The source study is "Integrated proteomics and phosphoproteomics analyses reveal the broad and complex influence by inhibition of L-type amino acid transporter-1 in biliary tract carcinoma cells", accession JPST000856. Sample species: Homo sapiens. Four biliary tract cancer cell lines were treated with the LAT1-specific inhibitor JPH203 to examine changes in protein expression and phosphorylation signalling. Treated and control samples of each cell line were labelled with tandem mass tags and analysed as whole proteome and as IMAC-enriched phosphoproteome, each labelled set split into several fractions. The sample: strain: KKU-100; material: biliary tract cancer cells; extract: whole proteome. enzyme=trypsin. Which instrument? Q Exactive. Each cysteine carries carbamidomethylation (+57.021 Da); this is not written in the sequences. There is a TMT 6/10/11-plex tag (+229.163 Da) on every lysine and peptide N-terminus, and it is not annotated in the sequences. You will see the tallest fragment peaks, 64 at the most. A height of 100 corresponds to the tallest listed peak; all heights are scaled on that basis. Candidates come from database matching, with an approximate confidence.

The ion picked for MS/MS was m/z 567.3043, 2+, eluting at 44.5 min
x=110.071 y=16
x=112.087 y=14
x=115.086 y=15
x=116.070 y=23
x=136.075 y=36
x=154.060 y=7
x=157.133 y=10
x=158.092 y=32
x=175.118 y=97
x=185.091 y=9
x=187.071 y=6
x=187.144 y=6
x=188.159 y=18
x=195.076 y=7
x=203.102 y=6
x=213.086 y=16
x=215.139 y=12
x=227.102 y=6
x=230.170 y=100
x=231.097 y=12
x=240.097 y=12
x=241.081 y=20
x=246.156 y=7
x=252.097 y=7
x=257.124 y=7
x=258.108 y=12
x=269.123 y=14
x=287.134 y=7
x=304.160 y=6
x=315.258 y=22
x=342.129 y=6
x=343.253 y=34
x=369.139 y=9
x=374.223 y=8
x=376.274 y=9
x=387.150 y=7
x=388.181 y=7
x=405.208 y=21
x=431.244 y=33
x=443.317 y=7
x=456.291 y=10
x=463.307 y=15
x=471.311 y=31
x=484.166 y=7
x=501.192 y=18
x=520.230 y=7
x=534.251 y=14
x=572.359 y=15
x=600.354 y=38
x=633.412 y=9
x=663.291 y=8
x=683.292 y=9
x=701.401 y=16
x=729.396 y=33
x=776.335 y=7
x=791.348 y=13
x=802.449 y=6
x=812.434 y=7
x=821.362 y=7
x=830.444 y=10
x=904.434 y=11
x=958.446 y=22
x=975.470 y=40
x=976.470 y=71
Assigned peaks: 175.118 (y1); 304.160 (y2); 405.208 (y3); 534.251 (y4); 663.291 (y5); 791.348 (y6); 343.253 (b1); 471.311 (b2); 600.354 (b3); 729.396 (b4); 830.444 (b5); 158.092 (y1-NH3); 287.134 (y2-NH3); 388.181 (y3-NH3); 812.434 (b5-H2O); 315.258 (a1); 443.317 (a2); 572.359 (a3); 701.401 (a4); 802.449 (a5); 369.139 (int. QEE-H2O); 387.150 (int. QEE); 112.087 (imm. R-NH3); 230.170 (cleaved tag)
Assignment: IQEETER (confidence 0.99)
Modifications: only the fixed ones | Calculated mass: 1132.5927 Da | Mass error: +1.2 ppm | Share of listed intensity explained: 49% | From protein: V-type proton ATPase 116 kDa subunit a 3 (TCIRG1, Q13488) | Position in protein: 97-103 | Observed mass: 1132.594 Da | Order taken from the database: none